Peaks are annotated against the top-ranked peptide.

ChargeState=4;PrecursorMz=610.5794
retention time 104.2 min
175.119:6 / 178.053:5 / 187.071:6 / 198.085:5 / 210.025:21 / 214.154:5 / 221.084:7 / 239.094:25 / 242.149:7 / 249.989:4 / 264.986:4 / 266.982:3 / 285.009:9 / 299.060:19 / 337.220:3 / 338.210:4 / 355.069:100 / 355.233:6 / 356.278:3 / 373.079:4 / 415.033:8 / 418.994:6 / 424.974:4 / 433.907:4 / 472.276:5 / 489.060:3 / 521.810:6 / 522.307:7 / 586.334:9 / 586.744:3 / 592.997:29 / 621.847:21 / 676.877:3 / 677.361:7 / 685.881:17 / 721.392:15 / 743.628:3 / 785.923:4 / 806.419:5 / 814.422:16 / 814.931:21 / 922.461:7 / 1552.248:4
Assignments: 175.12 (y1); 214.15 (a2); 242.15 (b2); 337.22 (b3-H2O); 338.21 (b3-NH3); 355.23 (b3); 472.28 (y8++); 521.81 (y9++); 522.31 (y9++ 13C); 586.33 (y10++); 621.85 (y11++); 676.88 (y12-H2O++); 677.36 (y12-NH3++); 685.88 (y12++); 721.39 (y13++); 785.92 (y14++); 814.42 (y15++); 922.46 (y17++)
Putative peptide: QLILQSEGEAQAEVNRAEGLKR, near certain, 99%
Modified residues: none
Theoretical neutral mass: 2438.2877 Da
Mass error: +0.3 ppm
Share of listed intensity explained: 33%
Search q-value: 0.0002

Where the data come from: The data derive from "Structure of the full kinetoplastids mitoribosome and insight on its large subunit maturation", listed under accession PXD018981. The study covers Leishmania tarentolae and Trypanosoma cruzi cruzi. Digestion was done with trypsin. Acquisition instrument: Q Exactive.